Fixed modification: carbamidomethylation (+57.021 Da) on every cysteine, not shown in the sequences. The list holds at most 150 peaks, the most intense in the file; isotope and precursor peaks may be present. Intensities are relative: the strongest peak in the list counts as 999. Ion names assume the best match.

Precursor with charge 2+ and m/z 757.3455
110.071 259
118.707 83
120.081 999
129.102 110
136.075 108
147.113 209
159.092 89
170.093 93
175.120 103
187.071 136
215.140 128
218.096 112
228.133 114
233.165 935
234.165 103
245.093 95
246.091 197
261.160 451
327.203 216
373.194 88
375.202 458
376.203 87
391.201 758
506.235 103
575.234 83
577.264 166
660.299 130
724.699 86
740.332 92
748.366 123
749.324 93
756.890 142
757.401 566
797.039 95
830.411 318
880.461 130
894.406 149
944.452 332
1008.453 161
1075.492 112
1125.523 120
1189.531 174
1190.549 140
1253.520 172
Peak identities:
mz,ion
147.113,y1
391.201,y3
577.264,y5
894.406,y8
1253.520,y11
261.160,b2
375.202,b3
1008.453,b9
129.102,y1-H2O
327.203,y3-CH4SO
660.299,y6-CH4SO
830.411,y8-CH4SO
944.452,y9-CH4SO
1075.492,y10-CH4SO
1189.531,y11-CH4SO
233.165,a2
187.071,internal-AD
218.096,internal-NM-CO
228.133,internal-IN
245.093,internal-PM[+15.9949]
246.091,internal-NM
120.081,Imm-F
376.203,b3 isotope
Candidate peptides:
- FINMNGLM[+15.9949]ADPM[+15.9949]K (almost certain)
Calculated mass: 1512.6775 Da
Error: -0.7 ppm
Intensity explained: 70%
Neutral mass: 1512.676 Da

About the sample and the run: The sample was digested using trypsin. Peptide fragmentation: HCD.